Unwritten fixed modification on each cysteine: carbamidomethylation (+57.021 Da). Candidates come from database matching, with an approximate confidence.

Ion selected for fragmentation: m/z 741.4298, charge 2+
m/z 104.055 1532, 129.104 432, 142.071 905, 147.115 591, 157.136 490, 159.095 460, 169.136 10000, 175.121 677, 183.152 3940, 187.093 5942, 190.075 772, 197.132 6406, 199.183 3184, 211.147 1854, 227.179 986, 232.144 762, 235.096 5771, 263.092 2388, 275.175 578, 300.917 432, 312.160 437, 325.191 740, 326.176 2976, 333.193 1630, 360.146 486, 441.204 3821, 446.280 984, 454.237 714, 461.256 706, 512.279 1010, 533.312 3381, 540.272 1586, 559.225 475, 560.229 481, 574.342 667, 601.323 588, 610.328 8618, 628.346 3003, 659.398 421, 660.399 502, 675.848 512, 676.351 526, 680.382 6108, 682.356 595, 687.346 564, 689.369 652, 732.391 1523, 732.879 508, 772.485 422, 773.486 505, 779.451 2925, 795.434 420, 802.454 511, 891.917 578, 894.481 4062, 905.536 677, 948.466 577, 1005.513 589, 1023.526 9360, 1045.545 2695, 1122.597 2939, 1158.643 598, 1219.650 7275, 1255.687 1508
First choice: IIPINEIDLWQK (prob. 0.90)
Molecular formula: C70H112N16O19 | Calculated mass: 1480.8290 Da | Error: +10.8 ppm
Peak identities: 129.10 y1-H2O; 147.12 y1; 159.10 imm. W; 199.18 a2; 227.18 b2; 275.18 y2; 461.26 y3; 574.34 y4; 628.35 y10²⁺; 689.37 y5; 802.45 y6; 1045.55 y8; 1158.64 y9; 1255.69 y10

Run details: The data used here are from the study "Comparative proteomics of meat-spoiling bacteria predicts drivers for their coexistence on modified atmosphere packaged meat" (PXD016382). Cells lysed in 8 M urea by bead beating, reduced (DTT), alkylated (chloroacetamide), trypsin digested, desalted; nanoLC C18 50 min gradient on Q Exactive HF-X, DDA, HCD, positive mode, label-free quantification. Sample details: material: bacterial cells; medium: meat simulation medium; time: exponential growth phase. Digestion protease: trypsin. The measurements used Q Exactive HF-X as the mass spectrometer and HCD for fragmentation.